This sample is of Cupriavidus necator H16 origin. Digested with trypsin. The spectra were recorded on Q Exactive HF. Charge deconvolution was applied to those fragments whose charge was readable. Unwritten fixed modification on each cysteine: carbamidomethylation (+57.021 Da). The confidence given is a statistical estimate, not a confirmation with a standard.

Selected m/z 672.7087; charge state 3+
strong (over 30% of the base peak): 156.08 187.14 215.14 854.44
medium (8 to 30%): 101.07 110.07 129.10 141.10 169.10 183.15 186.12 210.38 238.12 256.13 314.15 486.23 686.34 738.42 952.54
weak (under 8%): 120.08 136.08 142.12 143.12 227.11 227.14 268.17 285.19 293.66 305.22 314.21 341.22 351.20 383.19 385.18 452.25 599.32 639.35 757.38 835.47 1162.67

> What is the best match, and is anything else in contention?
TIVGKPAVDAPIPASITASAH
Conf.: near certain

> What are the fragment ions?
110.07 -> imm. H; 141.10 -> internal-PA-CO; 156.08 -> y1; 169.10 -> internal-PA; 186.12 -> internal-GK; 187.14 -> a2; 215.14 -> b2; 227.11 -> y2; 238.12 -> internal-PAS-H2O; 256.13 -> internal-PAS; 268.17 -> internal-PAV; 285.19 -> internal-VGK; 314.15 -> y3; 314.21 -> b3; 383.19 -> internal-PAVD; 385.18 -> y4; 486.23 -> y5; 599.32 -> y6; 686.34 -> y7; 757.38 -> y8; 854.44 -> y9; 952.54 -> b10; 1162.67 -> b12

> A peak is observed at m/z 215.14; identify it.
m/z 215.14 is b2: the first 2 residues (TI), charge 1+.

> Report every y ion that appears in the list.
y1, y2, y3, y4, y5, y6, y7, y8 and y9.